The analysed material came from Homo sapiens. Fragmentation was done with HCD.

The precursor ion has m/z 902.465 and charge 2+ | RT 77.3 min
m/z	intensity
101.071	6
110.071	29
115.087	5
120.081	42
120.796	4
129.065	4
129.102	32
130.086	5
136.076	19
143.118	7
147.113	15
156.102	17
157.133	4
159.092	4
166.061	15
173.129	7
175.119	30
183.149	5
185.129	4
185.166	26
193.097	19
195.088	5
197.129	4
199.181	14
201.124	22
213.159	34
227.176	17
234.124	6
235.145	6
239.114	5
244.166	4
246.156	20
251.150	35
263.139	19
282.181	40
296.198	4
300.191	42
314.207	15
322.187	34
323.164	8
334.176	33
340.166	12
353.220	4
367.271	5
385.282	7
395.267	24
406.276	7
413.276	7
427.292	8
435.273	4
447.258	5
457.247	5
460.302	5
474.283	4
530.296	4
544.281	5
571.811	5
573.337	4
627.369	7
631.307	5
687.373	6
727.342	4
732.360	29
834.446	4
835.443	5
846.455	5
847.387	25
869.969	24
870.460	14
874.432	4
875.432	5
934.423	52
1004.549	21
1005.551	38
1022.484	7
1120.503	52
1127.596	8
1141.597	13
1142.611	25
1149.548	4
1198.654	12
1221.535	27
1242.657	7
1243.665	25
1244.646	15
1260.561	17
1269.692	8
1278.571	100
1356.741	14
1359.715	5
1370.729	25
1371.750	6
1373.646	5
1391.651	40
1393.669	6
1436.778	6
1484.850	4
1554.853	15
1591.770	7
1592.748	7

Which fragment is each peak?
ion	m/z
y1	175.12
y2	246.16
y5	457.25
y6	544.28
y7	631.31
y8	732.36
y9	847.39
y10	934.42
y11	1120.50
y12	1221.54
y13	1278.57
y14	1391.65
y16	1591.77
b2	213.16
b3	300.19
b4	413.28
y13-H2O	1260.56
y14-H2O	1373.65
b3-H2O	282.18
b4-H2O	395.27
a2	185.17
a4	385.28
SL-CO internal	173.13
LL-CO internal	199.18
SL internal	201.12
LL internal	227.18
SLL-H2O internal	296.20
SLL internal	314.21
imm(W)	159.09

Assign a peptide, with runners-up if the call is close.
LVSLLGTWSDTSSGGPAR
How sure: near certain
Not ruled out: none found

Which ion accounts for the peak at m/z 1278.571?
m/z 1278.571 is due to y13, that is, the last 13 residues (GTWSDTSSGGPAR), charge 1+.

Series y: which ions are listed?
y1, y2, y5, y6, y7, y8, y9, y10, y11, y12, y13, y14 and y16.